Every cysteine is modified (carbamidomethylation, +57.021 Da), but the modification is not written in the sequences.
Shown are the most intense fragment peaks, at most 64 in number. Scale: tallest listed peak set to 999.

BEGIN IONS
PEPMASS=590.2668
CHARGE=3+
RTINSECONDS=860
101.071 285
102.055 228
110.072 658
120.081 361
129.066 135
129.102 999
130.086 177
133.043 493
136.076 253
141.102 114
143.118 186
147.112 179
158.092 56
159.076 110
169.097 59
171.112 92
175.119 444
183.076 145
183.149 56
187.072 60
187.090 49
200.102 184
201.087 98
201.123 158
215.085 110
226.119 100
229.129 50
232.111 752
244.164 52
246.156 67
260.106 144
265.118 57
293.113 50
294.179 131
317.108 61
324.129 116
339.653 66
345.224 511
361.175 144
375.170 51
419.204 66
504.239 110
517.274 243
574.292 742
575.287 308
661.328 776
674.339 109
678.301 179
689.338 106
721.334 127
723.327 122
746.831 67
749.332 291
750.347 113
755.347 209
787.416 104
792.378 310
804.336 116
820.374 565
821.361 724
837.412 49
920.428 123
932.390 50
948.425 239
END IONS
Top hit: CVFRDAAQCSGGDVAR - secure
Elemental formula: C70H113N25O25S2
Calculated mass: 1767.7781 Da
Precursor mass error: +0.3 ppm
Share of listed intensity explained: 62%
Residues the ladder does not order: C1-V2, F3-D5, G12-D13
What each peak is: 175.119 y1 | 246.156 y2 | 345.224 y3 | 517.274 y5 | 574.292 y6 | 661.328 y7 | 821.361 y8 | 755.347 y14²⁺ | 260.106 b2 | 678.301 b5 | 339.653 b5²⁺ | 749.332 b6 | 375.170 b6²⁺ | 820.374 b7 | 948.425 b8 | 158.092 y1-NH3 | 229.129 y2-NH3 | 804.336 y8-NH3 | 932.390 y9-NH3 | 746.831 y14-NH3²⁺ | 133.043 a1 | 232.111 a2 | 792.378 a7 | 143.118 internal VA-CO | 159.076 internal DA-CO | 171.112 internal VA | 187.072 internal DA | 200.102 internal AQ | 317.108 internal SGGD | 419.204 internal FRD | 101.071 immonium Q | 120.081 immonium F

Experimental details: The sample comes from Homo sapiens. Digest: trypsin. The data were collected using HCD fragmentation.